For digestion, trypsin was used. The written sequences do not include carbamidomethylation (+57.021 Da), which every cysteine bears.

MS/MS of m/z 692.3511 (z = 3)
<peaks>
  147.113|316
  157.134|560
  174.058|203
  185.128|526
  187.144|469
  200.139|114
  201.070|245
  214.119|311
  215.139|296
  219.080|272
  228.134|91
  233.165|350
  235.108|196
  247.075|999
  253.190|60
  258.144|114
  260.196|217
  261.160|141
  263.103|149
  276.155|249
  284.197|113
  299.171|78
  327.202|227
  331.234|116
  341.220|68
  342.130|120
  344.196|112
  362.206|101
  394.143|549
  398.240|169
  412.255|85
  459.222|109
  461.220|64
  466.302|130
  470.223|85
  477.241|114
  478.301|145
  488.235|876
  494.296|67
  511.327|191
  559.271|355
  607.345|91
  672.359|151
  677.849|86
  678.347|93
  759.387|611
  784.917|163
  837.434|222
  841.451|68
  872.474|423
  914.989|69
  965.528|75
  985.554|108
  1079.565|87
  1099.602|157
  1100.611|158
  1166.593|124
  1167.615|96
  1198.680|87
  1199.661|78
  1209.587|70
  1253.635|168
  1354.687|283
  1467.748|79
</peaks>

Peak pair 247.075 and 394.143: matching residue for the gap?
Gap of 147.068 observed, consistent with residue mass 147.068 for phenylalanine (F).

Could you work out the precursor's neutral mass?
Evaluating 3 × (m/z − 1.00728) gives 2074.031 Da.

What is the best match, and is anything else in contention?
1. MDFITITSSNKTEEFALK, 99%

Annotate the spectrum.
147.113 y1+ | 260.196 y2+ | 331.234 y3+ | 478.301 y4+ | 607.345 y5+ | 837.434 y7+ | 965.528 y8+ | 1079.565 y9+ | 1166.593 y10+ | 1253.635 y11+ | 1354.687 y12+ | 677.849 y12++ | 784.917 y14++ | 841.451 y15++ | 914.989 y16++ | 247.075 b2+ | 394.143 b3+ | 219.080 a2+ | 344.196 internal NKT | 362.206 internal FIT | 678.347 y12++ isotope
Probable second peptide in the scan: AIVNLISLAPDEK (2+), giving 185.128 b2+ | 276.155 y2+ | 284.197 b3+ | 398.240 b4+ | 488.235 y4+ | 511.327 b5+ | 559.271 y5+ | 672.359 y6+ | 759.387 y7+ | 872.474 y8+ | 985.554 y9+ | 1099.602 y10+